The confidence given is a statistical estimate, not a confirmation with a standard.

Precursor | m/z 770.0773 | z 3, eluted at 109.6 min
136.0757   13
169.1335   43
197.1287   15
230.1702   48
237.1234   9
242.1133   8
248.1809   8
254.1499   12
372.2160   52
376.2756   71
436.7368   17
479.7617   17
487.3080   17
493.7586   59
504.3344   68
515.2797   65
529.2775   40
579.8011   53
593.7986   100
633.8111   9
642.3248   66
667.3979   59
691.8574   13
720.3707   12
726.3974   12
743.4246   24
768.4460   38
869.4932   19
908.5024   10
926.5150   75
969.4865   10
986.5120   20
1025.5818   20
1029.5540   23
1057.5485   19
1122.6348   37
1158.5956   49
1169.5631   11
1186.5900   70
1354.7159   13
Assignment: [TMT6plex]-LREDENAEPVGTTYQK[TMT6plex] (confidence 99%)
Mods: a TMT 6/10/11-plex tag on the N-terminus and a TMT 6/10/11-plex tag on K16
Calculated mass: 2307.2112 Da
Error: -0.5 ppm
Explained intensity: 87%
Bond coverage: 12 of 15
Protein match: Drebrin (DBN1, Q16643)
Protein positions: 150-165
Measured neutral mass: 2307.210 Da
Ions assigned: 136.0757 = immonium Y, 169.1335 = int(PV-CO), 197.1287 = int(PV), 230.1702 = intact tag, 254.1499 = int(PVG), 372.2160 = b4 2+, 376.2756 = y1, 436.7368 = b5 2+, 487.3080 = y2-NH3, 493.7586 = b6 2+, 504.3344 = y2, 529.2775 = b7 2+, 593.7986 = b8 2+, 633.8111 = b9-NH3 2+, 642.3248 = b9 2+, 667.3979 = y3, 691.8574 = b10 2+, 720.3707 = b11 2+, 726.3974 = b4-NH3, 743.4246 = b4, 768.4460 = y4, 869.4932 = y5, 908.5024 = y6-H2O, 926.5150 = y6, 969.4865 = b6-NH3, 986.5120 = b6, 1025.5818 = y7, 1029.5540 = a7, 1057.5485 = b7, 1122.6348 = y8, 1158.5956 = a8, 1169.5631 = b8-NH3, 1186.5900 = b8

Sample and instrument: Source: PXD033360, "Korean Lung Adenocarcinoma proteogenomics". Organism: Homo sapiens. The protein sample was treated with trypsin for digestion. Precursors were fragmented using HCD; instrument: Q Exactive.